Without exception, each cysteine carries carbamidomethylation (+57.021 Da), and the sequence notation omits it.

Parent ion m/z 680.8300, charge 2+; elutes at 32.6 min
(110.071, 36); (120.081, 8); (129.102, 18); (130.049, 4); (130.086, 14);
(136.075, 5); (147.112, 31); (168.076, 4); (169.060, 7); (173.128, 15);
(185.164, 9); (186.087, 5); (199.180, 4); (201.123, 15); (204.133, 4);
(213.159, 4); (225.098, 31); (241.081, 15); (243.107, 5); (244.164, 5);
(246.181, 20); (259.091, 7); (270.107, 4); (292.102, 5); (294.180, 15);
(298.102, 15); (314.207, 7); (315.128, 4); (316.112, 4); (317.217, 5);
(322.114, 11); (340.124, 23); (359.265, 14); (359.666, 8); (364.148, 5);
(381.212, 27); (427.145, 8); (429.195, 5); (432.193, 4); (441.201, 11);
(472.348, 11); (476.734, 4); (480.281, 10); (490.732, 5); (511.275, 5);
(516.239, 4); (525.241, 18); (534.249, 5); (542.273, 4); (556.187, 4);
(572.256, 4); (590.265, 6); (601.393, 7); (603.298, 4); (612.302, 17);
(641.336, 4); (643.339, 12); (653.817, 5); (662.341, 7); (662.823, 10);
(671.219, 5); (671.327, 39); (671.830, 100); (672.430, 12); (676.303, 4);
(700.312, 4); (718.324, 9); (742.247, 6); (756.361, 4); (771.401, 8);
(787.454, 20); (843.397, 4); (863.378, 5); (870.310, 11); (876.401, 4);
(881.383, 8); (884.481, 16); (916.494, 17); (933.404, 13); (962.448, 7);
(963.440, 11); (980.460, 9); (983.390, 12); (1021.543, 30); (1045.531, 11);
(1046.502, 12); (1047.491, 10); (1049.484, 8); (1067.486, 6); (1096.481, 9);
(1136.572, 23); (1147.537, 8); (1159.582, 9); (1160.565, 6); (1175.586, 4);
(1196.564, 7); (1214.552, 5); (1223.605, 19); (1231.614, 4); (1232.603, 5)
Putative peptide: HSN[Deamidated]HLQYVSFK (0.99)
Formula: C62H89N17O18 | Monoisotopic mass: 1359.6571 Da | Share of listed intensity explained: 54% | Bonds covered: 10 of 10 | Protein match: F-box/LRR-repeat protein 3 (FBXL3, Q9UKT7) | Protein positions: 106-116 | Neutral mass: 1359.645 Da
Interpreted peaks:
  110.071 imm. H
  120.081 imm. F
  129.102 y1-18
  130.086 y1-17
  136.075 imm. Y
  147.112 y1
  225.098 b2
  294.180 y2
  322.114 b3-18
  340.124 b3
  359.666 b6(2+)
  381.212 y3
  432.193 b7-18(2+)
  441.201 b7(2+)
  480.281 y4
  490.732 b8(2+)
  511.275 y8(2+)
  525.241 b9-18(2+)
  534.249 b9(2+)
  542.273 HLQY internal
  572.256 b5-18
  590.265 b5
  603.298 y10-18(2+)
  612.302 y10(2+)
  643.339 y5
  671.830 precursor-18(2+)
  700.312 b6-18
  718.324 b6
  771.401 y6
  863.378 b7-18
  881.383 b7
  884.481 y7
  962.448 b8-18
  980.460 b8
  1021.543 y8
  1049.484 b9-18
  1067.486 b9
  1136.572 y9
  1214.552 b10
  1223.605 y10

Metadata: The sample was obtained from Homo sapiens. The proteins were cleaved with trypsin. Precursor fragmentation: HCD.